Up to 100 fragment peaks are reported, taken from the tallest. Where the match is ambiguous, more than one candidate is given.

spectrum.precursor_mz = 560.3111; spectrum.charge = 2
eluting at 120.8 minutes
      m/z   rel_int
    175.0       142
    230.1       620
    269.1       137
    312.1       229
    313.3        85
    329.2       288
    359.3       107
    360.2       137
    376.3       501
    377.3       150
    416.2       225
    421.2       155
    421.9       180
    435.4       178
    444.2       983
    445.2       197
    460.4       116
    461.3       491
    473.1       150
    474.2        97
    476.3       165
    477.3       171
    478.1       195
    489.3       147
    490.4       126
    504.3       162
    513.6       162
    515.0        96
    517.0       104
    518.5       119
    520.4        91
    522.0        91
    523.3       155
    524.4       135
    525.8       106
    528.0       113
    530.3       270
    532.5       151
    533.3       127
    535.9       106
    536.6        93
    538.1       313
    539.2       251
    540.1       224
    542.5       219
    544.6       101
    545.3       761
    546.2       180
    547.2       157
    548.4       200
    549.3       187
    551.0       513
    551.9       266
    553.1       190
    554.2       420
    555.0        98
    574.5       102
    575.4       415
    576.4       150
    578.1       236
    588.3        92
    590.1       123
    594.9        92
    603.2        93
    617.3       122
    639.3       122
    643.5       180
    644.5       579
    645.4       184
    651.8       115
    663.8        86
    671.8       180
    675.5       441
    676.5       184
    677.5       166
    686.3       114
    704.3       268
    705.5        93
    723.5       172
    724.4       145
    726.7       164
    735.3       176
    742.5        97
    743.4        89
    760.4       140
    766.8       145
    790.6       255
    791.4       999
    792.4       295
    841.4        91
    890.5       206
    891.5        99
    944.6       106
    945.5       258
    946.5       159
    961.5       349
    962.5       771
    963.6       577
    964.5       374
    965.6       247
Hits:
  (tmt)-WEVFPGR | fairly confident, 90%
Calculated mass: 1118.6076 Da
Precursor error: +0.1 ppm
Share of listed intensity explained: 25%
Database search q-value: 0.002
Observed mass: 1118.608 Da
Order not shown by the fragments: P5-G6
Peak labels: 329.2 y3, 416.2 b1, 476.3 y4, 545.3 b2, 546.2 b2 isotope, 551.0 precursor-H2O 2+, 575.4 y5, 576.4 y5 isotope, 644.5 b3, 645.4 b3 isotope, 686.3 y6-H2O, 704.3 y6, 705.5 y6 isotope, 791.4 b4, 792.4 b4 isotope, 945.5 b6, 946.5 b6 isotope

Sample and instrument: Sample source (organism): Homo sapiens. The study used BioID2 proximity labeling in intact cells to find proteins that selectively interact with the GTP-bound (active) form of Gαi1. Biotinylated proteins from cells expressing BioID2-tagged Gαi1 constructs, including a constitutively active mutant, were compared by TMT 10-plex quantitative proteomics. All conditions are multiplexed in one pooled, fractionated sample. The peptides result from digestion with trypsin. For these measurements the instrument was Orbitrap Fusion and fragmentation was done by CID. Fragment tolerance: 0.5 m/z.